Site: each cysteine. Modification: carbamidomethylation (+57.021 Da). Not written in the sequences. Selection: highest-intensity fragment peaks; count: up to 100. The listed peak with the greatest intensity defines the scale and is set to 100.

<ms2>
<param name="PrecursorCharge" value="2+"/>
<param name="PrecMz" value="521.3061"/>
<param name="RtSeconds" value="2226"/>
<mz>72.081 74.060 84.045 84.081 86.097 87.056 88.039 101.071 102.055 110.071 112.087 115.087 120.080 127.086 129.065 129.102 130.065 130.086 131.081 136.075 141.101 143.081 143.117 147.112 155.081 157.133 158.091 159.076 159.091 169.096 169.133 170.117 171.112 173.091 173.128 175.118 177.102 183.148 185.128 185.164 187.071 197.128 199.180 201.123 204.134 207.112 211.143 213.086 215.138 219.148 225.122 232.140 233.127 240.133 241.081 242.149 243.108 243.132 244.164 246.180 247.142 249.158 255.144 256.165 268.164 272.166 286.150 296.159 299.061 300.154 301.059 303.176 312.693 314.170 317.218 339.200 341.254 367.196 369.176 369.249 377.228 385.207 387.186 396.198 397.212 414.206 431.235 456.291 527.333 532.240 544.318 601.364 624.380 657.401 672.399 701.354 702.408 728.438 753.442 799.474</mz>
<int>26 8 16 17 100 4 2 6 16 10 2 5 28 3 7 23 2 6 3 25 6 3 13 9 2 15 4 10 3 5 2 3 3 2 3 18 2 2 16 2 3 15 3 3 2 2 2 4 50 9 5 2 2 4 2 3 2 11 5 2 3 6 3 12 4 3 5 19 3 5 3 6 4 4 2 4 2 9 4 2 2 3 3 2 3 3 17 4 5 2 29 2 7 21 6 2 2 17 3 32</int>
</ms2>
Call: EIAALIQQR (0.99)
Molecular formula: C45H80N14O14 | Calculated mass: 1040.5978 Da | Share of listed intensity explained: 54% | Backbone bonds with an ion: 7 of 8 | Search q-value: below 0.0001 | Protein's organism: Phaeodactylum tricornutum | Observed mass: 1040.598 Da
Matched peaks:
  84.045 imm E-H2O
  86.097 imm L/I
  101.071 imm Q
  102.055 a1
  112.087 imm R-NH3
  115.087 internal-AA-CO
  143.081 internal-AA
  157.133 internal-IA-CO
  158.091 y1-NH3
  175.118 y1
  185.128 internal-IA
  215.138 a2
  225.122 b2-H2O
  242.149 internal-IQ
  243.132 b2
  256.165 internal-IAA
  286.150 y2-NH3
  296.159 b3-H2O
  303.176 y2
  314.170 b3
  367.196 b4-H2O
  369.249 internal-IAAL
  385.207 b4
  414.206 y3-NH3
  431.235 y3
  544.318 y4
  657.401 y5
  728.438 y6
  799.474 y7

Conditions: Material from Phaeodactylum tricornutum was analysed. Recorded for this sample: material: cells. For digestion, trypsin was used. Data were collected on Q Exactive Plus.